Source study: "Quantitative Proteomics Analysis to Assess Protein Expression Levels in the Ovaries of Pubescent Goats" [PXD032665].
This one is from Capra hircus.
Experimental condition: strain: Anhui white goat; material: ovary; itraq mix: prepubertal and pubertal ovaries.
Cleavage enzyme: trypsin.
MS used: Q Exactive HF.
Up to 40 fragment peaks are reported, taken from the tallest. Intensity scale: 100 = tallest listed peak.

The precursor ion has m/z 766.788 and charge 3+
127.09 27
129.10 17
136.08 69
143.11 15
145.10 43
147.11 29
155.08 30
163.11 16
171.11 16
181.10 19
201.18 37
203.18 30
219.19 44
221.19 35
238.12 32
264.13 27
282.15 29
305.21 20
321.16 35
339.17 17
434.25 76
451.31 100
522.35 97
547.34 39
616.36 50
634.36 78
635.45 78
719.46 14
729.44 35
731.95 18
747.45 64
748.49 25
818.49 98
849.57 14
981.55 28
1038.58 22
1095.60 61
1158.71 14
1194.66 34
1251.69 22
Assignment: [+304.2054]-ELSIAYGGVGPTTILAK[+304.2054]
Chance of being right: 0.99
Modifications: an iTRAQ 8-plex tag on the N-terminus and an iTRAQ 8-plex tag on K17; Backbone bonds with an ion: 14 of 16; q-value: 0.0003; Measured neutral mass: 2297.342 Da
Peak identities: {"y1 +K[+304.2054]": 451.31, "y2 +A": 522.35, "y3 +L": 635.45, "y5 +TI": 849.57, "b1 +[+304.2054]-E": 434.25, "b2 +L": 547.34, "b3 +S": 634.36, "b4 +I": 747.45, "b5 +A": 818.49, "b6 +Y": 981.55, "b7 +G": 1038.58, "b8 +G": 1095.60, "b9 +V": 1194.66, "b10 +G": 1251.69, "b3-H2O": 616.36, "b4-H2O": 729.44, "a4": 719.46, "GP-CO internal": 127.09, "GP internal": 155.08, "Imm-Y": 136.08, "intact tag": 305.21}